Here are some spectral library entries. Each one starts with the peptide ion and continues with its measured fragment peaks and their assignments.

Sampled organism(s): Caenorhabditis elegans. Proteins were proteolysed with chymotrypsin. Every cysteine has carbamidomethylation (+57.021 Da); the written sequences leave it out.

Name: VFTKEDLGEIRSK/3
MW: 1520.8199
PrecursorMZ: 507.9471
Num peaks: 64
129.102 49 y1-H2O+
176.107 6
187.072 3 int. GE
195.113 4
201.124 3
209.104 2
212.140 7 int. TK-H2O
219.150 53 a2+
221.129 12 int. FT-CO
230.150 22 int. TK
234.145 5 y2+
240.135 7
245.077 3 int. ED
247.145 16 b2+
249.124 6 int. FT
286.140 3 int. DLG
307.685 4 y5-H2O++
341.183 4 int. TKE-H2O
359.193 8 int. TKE
373.173 6 int. KED
375.236 9
390.247 11 y3+
456.211 3
456.259 3 int. GEIR
474.221 14 int. TKED
486.259 3 int. KEDL
488.252 4
503.332 50 y4+
504.279 3
506.263 7 int. FTKE
559.311 7
561.301 12
587.308 6
603.280 3
621.291 12
632.374 18 y5+
634.338 3
671.385 7 y6-H2O+
674.385 6
689.396 100 y6+
706.379 6
720.358 13 b6+
734.373 2
773.375 3
784.469 3 y7-H2O+
789.411 6
791.394 3
802.480 54 y7+
899.497 3 y8-H2O+
900.478 5 y8-NH3+
917.507 51 y8+
919.461 3
920.440 2
1028.540 16 y9-H2O+
1046.550 94 y9+
1147.598 7
1156.634 5 y10-H2O+
1174.646 51 y10+
1257.682 7 y11-H2O+
1275.695 45 y11+
1285.681 5
1294.667 4
1404.752 13 y12-H2O+
1422.764 38 y12+
Conf.: 99%

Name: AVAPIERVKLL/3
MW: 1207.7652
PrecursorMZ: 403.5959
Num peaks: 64
129.102 7
132.102 6 y1+
141.102 15 int. AP-CO
143.118 100 a2+
169.097 12 int. AP
171.113 40 b2+
171.138 2
183.149 29 int. PI-CO
199.181 2
207.150 3
211.145 8 int. PI
228.171 2 int. VK
242.150 2 b3+
245.186 14 y2+
269.125 3
286.152 2 int. ER
340.187 2 int. PIE
368.194 2
373.282 4 y3+
382.209 2
384.273 3 int. RVK
399.236 3 int. IER
411.225 2 int. APIE
479.263 5
496.289 8 int. PIER
513.316 15 int. ERVK
550.299 2
567.326 5
567.364 2
578.331 3
591.363 2
595.359 4 int. PIERV
598.405 2
608.389 2
612.385 10
626.400 27
628.452 10 y5+
638.398 3
644.411 4
666.397 2
683.421 7
706.427 2
711.489 4
721.474 5
723.453 59 int. PIERVK
739.483 14 y6-H2O+
757.494 50 y6+
791.517 2
794.490 23
801.500 2
808.542 17
818.526 22
836.537 35
852.567 3 y7-H2O+
854.549 14
870.578 58 y7+
879.580 7
889.564 7
907.575 12
921.627 4
925.585 3
949.620 3 y8-H2O+
967.632 47 y8+
1038.670 4 y9+
Conf.: 98%